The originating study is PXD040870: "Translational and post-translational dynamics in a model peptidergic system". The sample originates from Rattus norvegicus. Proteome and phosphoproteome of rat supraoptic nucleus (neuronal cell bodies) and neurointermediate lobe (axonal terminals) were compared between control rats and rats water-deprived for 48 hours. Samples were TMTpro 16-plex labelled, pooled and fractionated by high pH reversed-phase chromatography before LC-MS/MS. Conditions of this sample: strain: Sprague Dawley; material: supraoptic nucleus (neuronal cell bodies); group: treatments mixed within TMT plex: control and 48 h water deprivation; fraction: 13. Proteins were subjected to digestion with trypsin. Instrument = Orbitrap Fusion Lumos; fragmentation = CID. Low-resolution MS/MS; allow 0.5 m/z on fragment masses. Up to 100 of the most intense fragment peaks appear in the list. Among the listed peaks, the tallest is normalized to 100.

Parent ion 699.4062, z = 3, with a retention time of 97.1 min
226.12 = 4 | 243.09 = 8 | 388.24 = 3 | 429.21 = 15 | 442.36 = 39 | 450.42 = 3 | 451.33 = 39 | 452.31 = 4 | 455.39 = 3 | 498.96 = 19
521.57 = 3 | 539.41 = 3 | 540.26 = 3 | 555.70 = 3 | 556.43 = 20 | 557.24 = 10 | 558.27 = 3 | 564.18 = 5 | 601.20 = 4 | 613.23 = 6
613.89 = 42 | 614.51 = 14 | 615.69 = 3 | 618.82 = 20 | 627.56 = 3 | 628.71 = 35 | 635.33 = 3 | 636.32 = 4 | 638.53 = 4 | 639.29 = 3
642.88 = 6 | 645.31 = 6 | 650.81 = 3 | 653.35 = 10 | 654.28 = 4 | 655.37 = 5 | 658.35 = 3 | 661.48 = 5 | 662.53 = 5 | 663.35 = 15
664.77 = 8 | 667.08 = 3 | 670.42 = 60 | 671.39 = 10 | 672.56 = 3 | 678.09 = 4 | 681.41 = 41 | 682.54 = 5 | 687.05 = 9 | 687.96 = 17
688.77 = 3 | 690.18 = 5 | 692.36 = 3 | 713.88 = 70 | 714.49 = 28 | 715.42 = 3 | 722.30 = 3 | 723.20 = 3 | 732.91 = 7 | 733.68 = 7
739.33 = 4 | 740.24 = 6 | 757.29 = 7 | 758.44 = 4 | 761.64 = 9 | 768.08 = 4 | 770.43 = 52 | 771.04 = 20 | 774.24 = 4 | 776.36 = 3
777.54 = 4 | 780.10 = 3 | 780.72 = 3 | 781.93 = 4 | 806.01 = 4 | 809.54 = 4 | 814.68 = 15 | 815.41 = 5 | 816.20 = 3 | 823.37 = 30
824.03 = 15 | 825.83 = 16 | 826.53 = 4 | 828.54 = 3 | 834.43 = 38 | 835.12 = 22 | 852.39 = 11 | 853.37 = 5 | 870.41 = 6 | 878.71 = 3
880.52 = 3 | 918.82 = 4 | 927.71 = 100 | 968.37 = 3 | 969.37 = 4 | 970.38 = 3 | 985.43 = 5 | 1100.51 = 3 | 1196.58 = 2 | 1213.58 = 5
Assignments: y1 (451.33); y2²⁺ (442.36); y3²⁺ (498.96); y4²⁺ (556.43); y5²⁺ (613.89); y7²⁺ (713.88); y8²⁺ (770.43); y9²⁺ (834.43); y10²⁺ (927.71); y10³⁺ (618.82); b2 (243.09); b3 (429.21); b6 (757.29); b7 (870.41); b8 (985.43); b9 (1100.51); b10 (1213.58); b11²⁺ (823.37); y8-H2O²⁺ (761.64); b5-NH3 (653.35); b7-H2O (852.39); b11-H2O²⁺ (814.68); b5 or y6²⁺ (670.42); y1 M+1 (452.31); b5-NH3 M+1 (654.28); b7-H2O M+1 (853.37)
Putative peptide: NQWQLSLDDLK[TMTpro]K[TMTpro] (0.99)
Chemical formula: C82[13C]14H156N20[15N]4O27
Precursor error: +2.1 ppm
Cleavages seen: 10 of 11
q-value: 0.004
Organism: Rattus norvegicus
Residues whose order the peaks leave open: N1-Q2